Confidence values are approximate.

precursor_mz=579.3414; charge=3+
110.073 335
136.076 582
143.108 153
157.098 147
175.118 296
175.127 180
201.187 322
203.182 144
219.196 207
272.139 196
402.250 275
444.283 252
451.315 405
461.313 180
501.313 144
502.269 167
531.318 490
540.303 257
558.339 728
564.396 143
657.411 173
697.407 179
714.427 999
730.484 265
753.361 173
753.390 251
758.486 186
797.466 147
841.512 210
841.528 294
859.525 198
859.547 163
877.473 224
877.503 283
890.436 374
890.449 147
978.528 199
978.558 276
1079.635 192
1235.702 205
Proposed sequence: [iTRAQ8plex]-RSPLTYGVGVLNR
Probability correct: 99%
Explained intensity: 59% | Cleavages seen: 9 of 12 | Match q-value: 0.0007 | From protein: Heat shock protein family A (Hsp70) member 12B (HSPA12B, A0ABI8AJT4) | Protein positions: 538-550 | Measured neutral mass: 1735.002 Da | Stretches of unproven order: S2-L4, L11-N12
Fragment matches:
136.08 imm Y
157.10 int. GV
175.12 y(1)
272.14 y(2)-NH3
402.25 y(3)
461.31 b(1)
501.31 y(4)
531.32 b(2)-NH3
540.30 b(7)++
558.34 y(5)
657.41 y(6)
697.41 y(7)-NH3
714.43 y(7)
730.48 a(4)
758.49 b(4)
841.51 b(5)-H2O
859.53 b(5)
877.50 y(8)
978.53 y(9)
1079.64 b(7)
1235.70 b(9)

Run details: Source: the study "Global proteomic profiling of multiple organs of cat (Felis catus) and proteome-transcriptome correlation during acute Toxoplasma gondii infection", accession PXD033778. The sample was sourced from Felis catus. Cats were orally infected with Toxoplasma gondii PRU cysts or given PBS, and six organs were harvested on day 7 post-infection. iTRAQ 8-plex proteomics compared infected and control cats in each organ. Sample conditions: time: 7 days post-infection. Protease for the digest: trypsin. The mass spectrometer was TripleTOF 5600.